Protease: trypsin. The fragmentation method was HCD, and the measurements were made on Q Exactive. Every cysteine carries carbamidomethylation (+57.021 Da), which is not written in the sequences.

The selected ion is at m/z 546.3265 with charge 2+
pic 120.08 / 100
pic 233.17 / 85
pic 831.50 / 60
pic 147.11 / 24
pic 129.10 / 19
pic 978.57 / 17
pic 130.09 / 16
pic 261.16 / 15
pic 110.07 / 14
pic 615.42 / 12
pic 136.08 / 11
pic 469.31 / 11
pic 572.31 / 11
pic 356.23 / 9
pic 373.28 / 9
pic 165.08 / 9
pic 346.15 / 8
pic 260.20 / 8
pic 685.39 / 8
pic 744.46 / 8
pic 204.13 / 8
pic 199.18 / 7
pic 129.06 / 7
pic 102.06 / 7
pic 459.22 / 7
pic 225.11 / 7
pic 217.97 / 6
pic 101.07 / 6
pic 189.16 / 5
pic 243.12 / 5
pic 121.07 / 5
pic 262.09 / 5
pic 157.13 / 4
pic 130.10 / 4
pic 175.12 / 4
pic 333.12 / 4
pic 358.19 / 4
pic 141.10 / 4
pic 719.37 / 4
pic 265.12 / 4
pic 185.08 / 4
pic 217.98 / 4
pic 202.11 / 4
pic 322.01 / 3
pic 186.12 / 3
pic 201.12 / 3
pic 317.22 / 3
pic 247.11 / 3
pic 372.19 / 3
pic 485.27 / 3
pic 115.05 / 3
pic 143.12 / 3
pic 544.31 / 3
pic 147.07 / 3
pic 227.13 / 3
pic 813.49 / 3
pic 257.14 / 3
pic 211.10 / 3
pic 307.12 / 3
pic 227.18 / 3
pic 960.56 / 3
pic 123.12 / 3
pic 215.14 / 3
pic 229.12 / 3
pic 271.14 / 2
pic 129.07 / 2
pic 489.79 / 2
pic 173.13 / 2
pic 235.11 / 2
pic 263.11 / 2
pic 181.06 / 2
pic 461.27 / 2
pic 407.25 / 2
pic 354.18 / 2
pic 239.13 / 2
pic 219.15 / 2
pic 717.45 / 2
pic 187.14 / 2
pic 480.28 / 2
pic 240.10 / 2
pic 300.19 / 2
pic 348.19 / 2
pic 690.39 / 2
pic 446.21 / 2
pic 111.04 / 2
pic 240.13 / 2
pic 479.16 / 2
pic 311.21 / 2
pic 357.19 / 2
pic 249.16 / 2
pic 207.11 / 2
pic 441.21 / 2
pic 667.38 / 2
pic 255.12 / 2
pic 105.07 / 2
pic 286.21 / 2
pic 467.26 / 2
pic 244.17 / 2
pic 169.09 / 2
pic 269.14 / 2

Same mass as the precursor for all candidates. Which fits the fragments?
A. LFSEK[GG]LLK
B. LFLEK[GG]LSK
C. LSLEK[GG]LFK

Candidate A.

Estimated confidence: 99%
Explained peaks: {"y1": 147.11, "y2": 260.20, "y3": 373.28, "y4": 615.42, "y5": 744.46, "y6": 831.50, "y7": 978.57, "y7(2+)": 489.79, "b2": 261.16, "b3": 348.19, "b5": 719.37, "y1-18": 129.10, "y1-17": 130.09, "y6-18": 813.49, "y6-18(2+)": 407.25, "y7-18": 960.56, "b4-18": 459.22, "a2": 233.17, "int. LL-28": 199.18, "int. FS-28": 207.11, "int. LL": 227.18, "int. FS": 235.11, "int. EK[GG]-18": 354.18, "int. K[GG]L": 356.23, "int. EK[GG]": 372.19, "int. EK[GG]L-18": 467.26, "int. K[GG]LL": 469.31, "int. EK[GG]L": 485.27, "int. SEK[GG]L": 572.31, "Imm-E": 102.06, "Imm-F": 120.08}